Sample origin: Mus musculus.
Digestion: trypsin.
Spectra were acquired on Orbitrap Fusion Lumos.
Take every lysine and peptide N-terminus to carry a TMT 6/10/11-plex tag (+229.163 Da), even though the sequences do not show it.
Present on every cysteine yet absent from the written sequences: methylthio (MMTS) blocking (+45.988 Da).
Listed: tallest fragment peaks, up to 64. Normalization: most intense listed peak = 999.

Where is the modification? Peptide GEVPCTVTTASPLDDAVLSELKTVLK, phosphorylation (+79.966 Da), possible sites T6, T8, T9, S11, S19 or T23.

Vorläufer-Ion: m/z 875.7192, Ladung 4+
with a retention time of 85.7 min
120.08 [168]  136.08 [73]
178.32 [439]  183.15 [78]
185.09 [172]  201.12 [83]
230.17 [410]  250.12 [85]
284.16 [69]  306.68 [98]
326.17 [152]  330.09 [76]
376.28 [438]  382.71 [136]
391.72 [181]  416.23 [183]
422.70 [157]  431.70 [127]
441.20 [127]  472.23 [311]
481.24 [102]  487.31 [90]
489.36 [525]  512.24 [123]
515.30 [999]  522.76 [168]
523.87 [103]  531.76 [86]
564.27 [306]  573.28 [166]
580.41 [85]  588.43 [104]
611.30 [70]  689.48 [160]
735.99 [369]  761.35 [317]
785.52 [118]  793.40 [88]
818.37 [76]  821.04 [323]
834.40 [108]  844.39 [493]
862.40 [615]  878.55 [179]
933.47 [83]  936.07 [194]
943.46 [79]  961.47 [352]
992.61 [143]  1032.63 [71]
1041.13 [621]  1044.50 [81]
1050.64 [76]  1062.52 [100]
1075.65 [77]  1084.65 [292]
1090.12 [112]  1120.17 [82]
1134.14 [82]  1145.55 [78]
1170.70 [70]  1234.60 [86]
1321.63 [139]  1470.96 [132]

The modification is assigned to S19: GEVPCTVTTASPLDDAVLS[Phospho]ELKTVLK. Judged by y5^2+ at 523.87, y6^2+ at 580.41 and y4 at 689.48, the fit is to S19 and not to T23. A modification at S19 accounts for y15^2+ at 1090.12 and b11 at 1321.63, whereas one at S11 does not. Putting the modification on S19 matches y15^2+ at 1090.12, b10 at 1234.60 and b11 at 1321.63; putting it on T9 does not.

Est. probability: 0.99
What each peak is: 185.09 internal-SP | 201.12 internal-TV | 230.17 cleaved tag | 326.17 internal-EVP | 376.28 y1 | 416.23 b2 | 441.20 internal-PLDD | 487.31 a3 | 489.36 y2 | 512.24 internal-PLDDA | 515.30 b3 | 523.87 y5^2+ | 580.41 y6^2+ | 588.43 y3 | 611.30 internal-PLDDAV | 689.48 y4 | 735.99 y9-H3PO4^2+ | 761.35 b5 | 785.52 y10-H3PO4^2+ | 821.04 y11-H3PO4^2+ | 834.40 a6 | 844.39 b6-H2O | 862.40 b6 | 878.55 y12-H3PO4^2+ | 933.47 a7 | 936.07 y13-H3PO4^2+ | 943.46 b7-H2O | 961.47 b7 | 992.61 y14-H3PO4^2+ | 1041.13 y15-H3PO4^2+ | 1044.50 b8-H2O | 1062.52 b8 | 1084.65 y16-H3PO4^2+ | 1090.12 y15^2+ | 1120.17 y17-H3PO4^2+ | 1145.55 b9-H2O | 1170.70 y18-H3PO4^2+ | 1234.60 b10 | 1321.63 b11 | 1470.96 y9-H3PO4